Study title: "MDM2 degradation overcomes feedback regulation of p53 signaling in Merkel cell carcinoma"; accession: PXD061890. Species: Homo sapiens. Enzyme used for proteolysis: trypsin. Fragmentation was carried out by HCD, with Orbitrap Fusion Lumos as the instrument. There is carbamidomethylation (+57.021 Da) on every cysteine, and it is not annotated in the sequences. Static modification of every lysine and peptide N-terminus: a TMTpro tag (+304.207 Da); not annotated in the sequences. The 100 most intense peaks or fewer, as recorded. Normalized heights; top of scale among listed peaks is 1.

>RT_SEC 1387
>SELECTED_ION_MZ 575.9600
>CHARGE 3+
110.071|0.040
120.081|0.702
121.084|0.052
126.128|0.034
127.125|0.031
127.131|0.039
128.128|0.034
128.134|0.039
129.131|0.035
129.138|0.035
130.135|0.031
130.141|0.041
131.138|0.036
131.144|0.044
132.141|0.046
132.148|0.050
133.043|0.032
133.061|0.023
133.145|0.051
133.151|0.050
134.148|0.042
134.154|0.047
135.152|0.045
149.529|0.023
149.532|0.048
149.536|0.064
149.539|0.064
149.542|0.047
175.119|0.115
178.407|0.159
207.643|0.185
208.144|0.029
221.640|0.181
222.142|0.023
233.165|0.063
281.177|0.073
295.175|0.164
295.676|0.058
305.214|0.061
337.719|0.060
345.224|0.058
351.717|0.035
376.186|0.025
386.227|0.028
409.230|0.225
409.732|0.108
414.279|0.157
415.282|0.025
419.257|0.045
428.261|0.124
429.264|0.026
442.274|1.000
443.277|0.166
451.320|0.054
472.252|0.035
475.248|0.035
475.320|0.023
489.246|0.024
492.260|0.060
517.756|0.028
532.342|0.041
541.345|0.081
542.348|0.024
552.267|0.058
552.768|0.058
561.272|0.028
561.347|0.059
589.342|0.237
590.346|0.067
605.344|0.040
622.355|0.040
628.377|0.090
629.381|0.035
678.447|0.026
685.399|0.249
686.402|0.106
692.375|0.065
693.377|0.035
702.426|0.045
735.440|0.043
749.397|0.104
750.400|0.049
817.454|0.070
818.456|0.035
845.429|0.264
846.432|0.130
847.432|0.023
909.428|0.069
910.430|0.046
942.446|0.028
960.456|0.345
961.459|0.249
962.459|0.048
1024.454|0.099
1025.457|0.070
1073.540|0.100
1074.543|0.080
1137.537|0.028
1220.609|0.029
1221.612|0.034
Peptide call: HFLDCGSIM[Oxidation]AVR
Confidence: probable, 90%
Other candidates: none found
Modifications: oxidation on M9
Cleavages seen: 10 of 11
From protein: RNA-binding protein 34 (RBM34, P42696)
Organism: Homo sapiens
Identified fragments: immonium H at 110.071, immonium F at 120.081, immonium F isotope at 121.084, tag reporter at 126.128, tag reporter at 127.125, tag reporter at 127.131, tag reporter at 128.128, tag reporter at 128.134, tag reporter at 129.131, tag reporter at 129.138, tag reporter at 130.135, tag reporter at 130.141, tag reporter at 131.138, tag reporter at 131.144, tag reporter at 132.141, tag reporter at 132.148, immonium C(cam) at 133.043, tag reporter at 133.145, tag reporter at 133.151, tag reporter at 134.148, tag reporter at 134.154, tag reporter at 135.152, y1+ at 175.119, b1++ at 221.640, b1++ isotope at 222.142, b2++ at 295.175, b2++ isotope at 295.676, cleaved tag at 305.214, y3+ at 345.224, b3++ at 351.717, int(FLD) at 376.186, b4++ at 409.230, b4++ isotope at 409.732, a1+ at 414.279, a1+ isotope at 415.282, y4-CH4SO+ at 428.261, y4-CH4SO+ isotope at 429.264, b1+ at 442.274, b1+ isotope at 443.277, b5++ at 489.246, y4+ at 492.260, b6++ at 517.756, y5-CH4SO+ at 541.345, y5-CH4SO+ isotope at 542.348, b7-H2O++ at 552.267, b7-H2O++ isotope at 552.768, b7++ at 561.272, a2+ at 561.347, b2+ at 589.342, b2+ isotope at 590.346, y5+ at 605.344, y6-CH4SO+ at 628.377, y6-CH4SO+ isotope at 629.381, y7-CH4SO+ at 685.399, y7-CH4SO+ isotope at 686.402, y6+ at 692.375, y6+ isotope at 693.377, b3+ at 702.426, y7+ at 749.397, y7+ isotope at 750.400, b4+ at 817.454, b4+ isotope at 818.456, y8-CH4SO+ at 845.429, y8-CH4SO+ isotope at 846.432, y8-CH4SO+ 2nd isotope at 847.432, y8+ at 909.428, y8+ isotope at 910.430, y9-CH4SO+ at 960.456, y9-CH4SO+ isotope at 961.459, y9-CH4SO+ 2nd isotope at 962.459, y9+ at 1024.454, y9+ isotope at 1025.457, y10-CH4SO+ at 1073.540, y10-CH4SO+ isotope at 1074.543, y10+ at 1137.537, y11-CH4SO+ at 1220.609, y11-CH4SO+ isotope at 1221.612